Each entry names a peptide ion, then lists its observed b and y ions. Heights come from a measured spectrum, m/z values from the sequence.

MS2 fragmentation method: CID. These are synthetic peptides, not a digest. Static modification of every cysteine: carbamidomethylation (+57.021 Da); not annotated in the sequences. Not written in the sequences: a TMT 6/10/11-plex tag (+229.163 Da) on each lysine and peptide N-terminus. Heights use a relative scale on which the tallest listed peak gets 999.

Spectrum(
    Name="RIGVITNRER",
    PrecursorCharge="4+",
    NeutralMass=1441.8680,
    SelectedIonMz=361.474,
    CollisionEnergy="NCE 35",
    ions=[
    (175.119, 500, "y1"),
    (193.639, 219, "b1^2"),
    (230.635, 94, "y3^2"),
    (250.181, 16, "b2^2"),
    (263.484, 47, "y6^3"),
    (278.692, 140, "b3^2"),
    (287.656, 78, "y4^2"),
    (296.507, 16, "y7^3"),
    (304.162, 187, "y2"),
    (315.514, 78, "y8^3"),
    (328.226, 453, "b4^2"),
    (338.180, 421, "y5^2"),
    (353.209, 578, "y9^3"),
    (380.579, 437, "b8^3"),
    (384.768, 468, "b5^2"),
    (386.271, 343, "b1"),
    (394.722, 952, "y6^2"),
    (423.593, 999, "b9^3"),
    (435.292, 250, "b6^2"),
    (444.257, 562, "y7^2"),
    (460.263, 16, "y3"),
    (472.767, 500, "y8^2"),
    (492.314, 140, "b7^2"),
    (499.355, 31, "b2"),
    (529.309, 187, "y9^2"),
    (556.377, 31, "b3"),
    (655.445, 16, "b4")
]
)

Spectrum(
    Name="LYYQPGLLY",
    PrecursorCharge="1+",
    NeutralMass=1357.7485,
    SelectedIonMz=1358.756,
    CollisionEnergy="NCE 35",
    ions=[
    (506.318, 200, "b2"),
    (562.324, 70, "y5"),
    (669.381, 280, "b3"),
    (690.382, 10, "y6"),
    (797.440, 999, "b4"),
    (894.492, 20, "b5"),
    (951.514, 90, "b6"),
    (1064.598, 260, "b7"),
    (1177.682, 220, "b8")
]
)

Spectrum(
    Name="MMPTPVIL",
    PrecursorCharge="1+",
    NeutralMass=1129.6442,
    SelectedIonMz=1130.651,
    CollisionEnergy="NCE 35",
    ions=[
    (361.211, 90, "b1"),
    (441.307, 40, "y4"),
    (492.251, 340, "b2"),
    (589.304, 20, "b3"),
    (639.408, 110, "y6"),
    (690.352, 410, "b4"),
    (770.448, 110, "y7"),
    (886.473, 539, "b6"),
    (999.557, 999, "b7")
]
)

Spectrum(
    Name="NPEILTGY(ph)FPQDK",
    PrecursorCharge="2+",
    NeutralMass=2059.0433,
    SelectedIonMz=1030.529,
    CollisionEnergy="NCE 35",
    ions=[
    (344.213, 480, "b1"),
    (376.276, 999, "y1"),
    (441.266, 60, "b2"),
    (491.303, 220, "y2"),
    (553.760, 30, "y6^2"),
    (570.308, 619, "b3"),
    (619.361, 30, "y3"),
    (683.393, 789, "b4"),
    (689.336, 240, "y9^2"),
    (716.414, 839, "y4"),
    (745.878, 30, "y10^2"),
    (796.477, 849, "b5"),
    (810.400, 60, "y11^2"),
    (858.926, 100, "y12^2"),
    (863.482, 589, "y5"),
    (897.524, 539, "b6"),
    (954.546, 180, "b7"),
    (1106.512, 150, "y6"),
    (1163.534, 639, "y7"),
    (1197.575, 290, "b8"),
    (1264.581, 879, "y8"),
    (1344.644, 410, "b9"),
    (1377.665, 440, "y9"),
    (1441.697, 30, "b10"),
    (1490.749, 240, "y10"),
    (1569.755, 150, "b11"),
    (1619.792, 100, "y11"),
    (1684.782, 749, "b12"),
    (1716.845, 579, "y12")
]
)

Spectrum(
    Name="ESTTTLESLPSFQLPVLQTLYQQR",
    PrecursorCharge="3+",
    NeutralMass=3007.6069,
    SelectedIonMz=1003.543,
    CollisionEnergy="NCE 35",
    ions=[
    (303.178, 24, "y2"),
    (431.236, 95, "y3"),
    (547.292, 12, "b3"),
    (574.825, 48, "y9^2"),
    (594.299, 321, "y4"),
    (623.351, 167, "y10^2"),
    (648.340, 24, "b4"),
    (679.893, 71, "y11^2"),
    (707.383, 107, "y5"),
    (743.922, 36, "y12^2"),
    (749.388, 71, "b5"),
    (808.431, 214, "y6"),
    (817.457, 71, "y13^2"),
    (860.973, 12, "y14^2"),
    (862.472, 95, "b6"),
    (909.499, 773, "y15^2"),
    (936.490, 190, "y7"),
    (966.041, 83, "y16^2"),
    (991.515, 71, "b7"),
    (1049.574, 167, "y8"),
    (1078.547, 119, "b8"),
    (1130.620, 12, "y19^2"),
    (1148.642, 36, "y9"),
    (1191.631, 999, "b9"),
    (1245.695, 821, "y10"),
    (1282.192, 12, "y22^2"),
    (1358.779, 143, "y11"),
    (1375.715, 36, "b11"),
    (1486.838, 59, "y12"),
    (1522.784, 59, "b12"),
    (1650.842, 48, "b13"),
    (1763.927, 107, "b14"),
    (1817.991, 71, "y15")
]
)

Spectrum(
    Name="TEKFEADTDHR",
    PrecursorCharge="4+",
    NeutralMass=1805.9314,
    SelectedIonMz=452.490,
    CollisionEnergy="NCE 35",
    ions=[
    (156.593, 80, "y2^2"),
    (175.119, 110, "y1"),
    (214.106, 10, "y3^2"),
    (264.630, 280, "y4^2"),
    (312.178, 240, "y2"),
    (322.143, 120, "y5^2"),
    (357.662, 190, "y6^2"),
    (409.263, 579, "b3^2"),
    (422.183, 90, "y7^2"),
    (427.205, 150, "y3"),
    (460.260, 20, "b2"),
    (482.797, 769, "b4^2"),
    (495.717, 20, "y8^2"),
    (528.253, 170, "y4"),
    (544.947, 160, "b10^3"),
    (547.318, 999, "b5^2"),
    (582.837, 290, "b6^2"),
    (640.350, 699, "b7^2"),
    (643.279, 160, "y5"),
    (674.346, 80, "y9^2"),
    (690.874, 30, "b8^2"),
    (714.317, 100, "y6"),
    (748.388, 130, "b9^2"),
    (843.359, 10, "y7")
]
)

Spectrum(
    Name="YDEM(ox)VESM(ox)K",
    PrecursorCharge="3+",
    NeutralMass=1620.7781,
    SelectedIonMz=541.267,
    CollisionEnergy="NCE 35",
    ions=[
    (262.159, 39, "y2^2"),
    (305.675, 171, "y3^2"),
    (370.197, 158, "y4^2"),
    (376.276, 578, "y1"),
    (393.234, 631, "b1"),
    (419.731, 329, "y5^2"),
    (493.248, 118, "y6^2"),
    (508.260, 460, "b2"),
    (523.311, 618, "y2"),
    (557.770, 26, "y7^2"),
    (610.343, 999, "y3"),
    (615.283, 263, "y8^2"),
    (637.303, 105, "b3"),
    (739.386, 526, "y4"),
    (784.339, 276, "b4"),
    (838.454, 105, "y5"),
    (883.407, 224, "b5"),
    (1012.449, 66, "b6")
]
)

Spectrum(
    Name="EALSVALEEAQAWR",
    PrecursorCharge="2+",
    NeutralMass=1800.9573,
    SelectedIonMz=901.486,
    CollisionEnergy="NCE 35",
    ions=[
    (359.213, 529, "b1"),
    (361.198, 60, "y2"),
    (430.250, 659, "b2"),
    (432.235, 90, "y3"),
    (543.334, 769, "b3"),
    (560.294, 80, "y4"),
    (630.366, 709, "b4"),
    (631.331, 999, "y5"),
    (729.434, 549, "b5"),
    (760.374, 579, "y6"),
    (800.472, 859, "b6"),
    (889.416, 250, "y7"),
    (913.556, 310, "b7"),
    (1002.500, 430, "y8"),
    (1042.598, 509, "b8"),
    (1073.537, 979, "y9"),
    (1171.641, 460, "b9"),
    (1172.606, 699, "y10"),
    (1242.678, 190, "b10"),
    (1259.638, 969, "y11"),
    (1370.736, 180, "b11"),
    (1372.722, 420, "y12"),
    (1441.774, 200, "b12"),
    (1443.759, 470, "y13"),
    (1627.853, 100, "b13")
]
)

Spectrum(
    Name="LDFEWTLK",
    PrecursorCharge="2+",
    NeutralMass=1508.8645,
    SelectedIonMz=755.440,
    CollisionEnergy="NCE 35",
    ions=[
    (343.254, 160, "b1"),
    (376.276, 380, "y1"),
    (458.281, 999, "b2"),
    (489.360, 210, "y2"),
    (584.316, 10, "y7^2"),
    (590.407, 290, "y3"),
    (605.350, 130, "b3"),
    (734.392, 639, "b4"),
    (776.487, 470, "y4"),
    (905.529, 150, "y5"),
    (920.472, 190, "b5"),
    (1021.519, 130, "b6"),
    (1052.598, 769, "y6"),
    (1134.603, 140, "b7"),
    (1167.625, 290, "y7")
]
)

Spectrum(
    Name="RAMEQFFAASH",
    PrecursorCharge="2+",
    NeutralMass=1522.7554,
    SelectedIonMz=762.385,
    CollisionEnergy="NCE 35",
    ions=[
    (243.109, 90, "y2"),
    (314.146, 80, "y3"),
    (385.183, 90, "y4"),
    (386.271, 60, "b1"),
    (423.229, 50, "b5^2"),
    (457.308, 20, "b2"),
    (496.763, 90, "b6^2"),
    (532.251, 100, "y5"),
    (569.753, 250, "y10^2"),
    (588.349, 60, "b3"),
    (605.816, 919, "b8^2"),
    (641.334, 999, "b9^2"),
    (679.320, 70, "y6"),
    (684.850, 989, "b10^2"),
    (717.392, 250, "b4"),
    (807.378, 60, "y7"),
    (845.450, 140, "b5"),
    (936.421, 30, "y8"),
    (992.518, 180, "b6"),
    (1067.462, 20, "y9"),
    (1138.499, 50, "y10"),
    (1139.587, 260, "b7"),
    (1210.624, 280, "b8"),
    (1281.661, 500, "b9"),
    (1368.693, 629, "b10")
]
)

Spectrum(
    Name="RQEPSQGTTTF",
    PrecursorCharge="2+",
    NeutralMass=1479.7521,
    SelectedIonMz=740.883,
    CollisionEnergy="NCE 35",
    ions=[
    (267.134, 80, "y2"),
    (368.182, 20, "y3"),
    (386.271, 140, "b1"),
    (414.232, 40, "b5^2"),
    (469.229, 50, "y4"),
    (478.262, 170, "b6^2"),
    (506.772, 140, "b7^2"),
    (514.330, 250, "b2"),
    (526.251, 40, "y5"),
    (557.296, 360, "b8^2"),
    (607.820, 609, "b9^2"),
    (643.372, 999, "b3"),
    (654.309, 60, "y6"),
    (658.344, 779, "b10^2"),
    (827.457, 110, "b5"),
    (838.394, 609, "y8"),
    (955.516, 220, "b6"),
    (967.437, 20, "y9"),
    (1012.537, 120, "b7"),
    (1095.495, 100, "y10"),
    (1113.585, 140, "b8"),
    (1214.633, 110, "b9")
]
)

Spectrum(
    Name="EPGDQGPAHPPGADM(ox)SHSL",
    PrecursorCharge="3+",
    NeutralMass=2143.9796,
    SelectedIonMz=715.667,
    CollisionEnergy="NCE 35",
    ions=[
    (356.193, 49, "y3"),
    (359.213, 147, "b1"),
    (417.177, 16, "y8^2"),
    (443.225, 16, "y4"),
    (456.266, 65, "b2"),
    (514.229, 360, "y10^2"),
    (559.775, 999, "b9^2"),
    (582.759, 49, "y11^2"),
    (590.260, 98, "y5"),
    (608.301, 164, "b10^2"),
    (618.277, 33, "y12^2"),
    (628.314, 852, "b4"),
    (656.828, 131, "b11^2"),
    (666.804, 131, "y13^2"),
    (685.339, 98, "b12^2"),
    (705.287, 16, "y6"),
    (720.857, 16, "b13^2"),
    (756.373, 82, "b5"),
    (759.344, 197, "y15^2"),
    (776.324, 16, "y7"),
    (778.371, 393, "b14^2"),
    (813.394, 115, "b6"),
    (816.857, 16, "y16^2"),
    (833.346, 49, "y8"),
    (851.888, 115, "b15^2"),
    (893.894, 180, "y18^2"),
    (895.404, 295, "b16^2"),
    (930.399, 180, "y9"),
    (963.934, 262, "b17^2"),
    (981.484, 426, "b8"),
    (1027.451, 770, "y10"),
    (1118.543, 377, "b9"),
    (1164.510, 33, "y11")
]
)

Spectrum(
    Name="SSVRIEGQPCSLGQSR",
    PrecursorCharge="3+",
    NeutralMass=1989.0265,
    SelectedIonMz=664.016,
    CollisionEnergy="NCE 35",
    ions=[
    (262.151, 32, "y2"),
    (317.202, 64, "b1"),
    (330.206, 193, "b4^2"),
    (386.748, 97, "b5^2"),
    (390.210, 32, "y3"),
    (404.234, 97, "b2"),
    (447.231, 210, "y4"),
    (451.269, 693, "b6^2"),
    (452.719, 177, "y8^2"),
    (479.780, 97, "b7^2"),
    (503.303, 129, "b3"),
    (543.809, 532, "b8^2"),
    (560.315, 145, "y5"),
    (592.335, 97, "b9^2"),
    (647.347, 290, "y6"),
    (672.351, 226, "b10^2"),
    (715.867, 548, "b11^2"),
    (744.373, 64, "y13^2"),
    (772.488, 226, "b5"),
    (793.907, 32, "y14^2"),
    (800.919, 226, "b13^2"),
    (807.378, 177, "y7"),
    (837.423, 177, "y15^2"),
    (864.949, 516, "b14^2"),
    (901.530, 97, "b6"),
    (904.431, 999, "y8"),
    (908.465, 419, "b15^2"),
    (958.552, 64, "b7"),
    (1032.489, 32, "y9"),
    (1086.610, 161, "b8"),
    (1089.511, 403, "y10"),
    (1218.553, 48, "y11"),
    (1331.637, 64, "y12")
]
)

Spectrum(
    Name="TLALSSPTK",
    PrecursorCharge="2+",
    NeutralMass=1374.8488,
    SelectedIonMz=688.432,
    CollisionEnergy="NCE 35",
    ions=[
    (331.218, 320, "b1"),
    (376.276, 240, "y1"),
    (444.302, 440, "b2"),
    (477.323, 50, "y2"),
    (515.339, 909, "b3"),
    (574.376, 999, "y3"),
    (628.423, 789, "b4"),
    (661.408, 659, "y4"),
    (715.455, 480, "b5"),
    (748.440, 999, "y5"),
    (802.487, 330, "b6"),
    (861.524, 629, "y6"),
    (932.561, 519, "y7"),
    (1000.588, 70, "b8"),
    (1045.646, 340, "y8")
]
)